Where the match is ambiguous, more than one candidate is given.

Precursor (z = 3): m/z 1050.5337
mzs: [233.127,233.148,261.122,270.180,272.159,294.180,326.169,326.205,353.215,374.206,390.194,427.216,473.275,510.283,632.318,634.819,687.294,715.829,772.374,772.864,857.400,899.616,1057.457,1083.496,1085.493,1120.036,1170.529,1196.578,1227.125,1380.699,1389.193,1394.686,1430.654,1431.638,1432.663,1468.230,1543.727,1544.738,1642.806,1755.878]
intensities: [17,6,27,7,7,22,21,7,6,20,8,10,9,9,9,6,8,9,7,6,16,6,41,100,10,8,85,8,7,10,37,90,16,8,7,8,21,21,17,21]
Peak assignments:
m/z 510.283: y4
m/z 857.400: y7 +MTD
m/z 1083.496: y9 +PE
m/z 1196.578: y10 +I
m/z 1394.686: y12 +PT
m/z 1057.457: b9
m/z 1170.529: b10 +I
m/z 1430.654: b12 +PY
m/z 715.829: b12 2+
m/z 1543.727: b13 +L
m/z 772.374: b13 2+
m/z 1642.806: b14 +V
m/z 1755.878: b15 +L
m/z 233.127: int(PY-CO)
m/z 261.122: int(PY)
m/z 374.206: int(IPY)
m/z 473.275: int(PYLV)
m/z 687.294: int(PEMTDL)
m/z 1544.738: b13 13C
Ranked matches:
  ADAYLQEHEIPYLVLPTIPEMTDLYSK - good
Chemical formula: C145H221N31O45S
Theoretical neutral mass: 3148.5679 Da
Precursor error: +3.6 ppm
Backbone bonds with an ion: 10 of 26
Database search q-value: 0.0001
Neutral mass: 3148.579 Da

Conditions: The origin of the sample is Saccharomyces cerevisiae. Experimental condition: material: whole cell lysate, affinity pulldown eluate; medium: YPD; time: mid-exponential phase. Proteins were cut into peptides with trypsin. MS instrument: Q Exactive.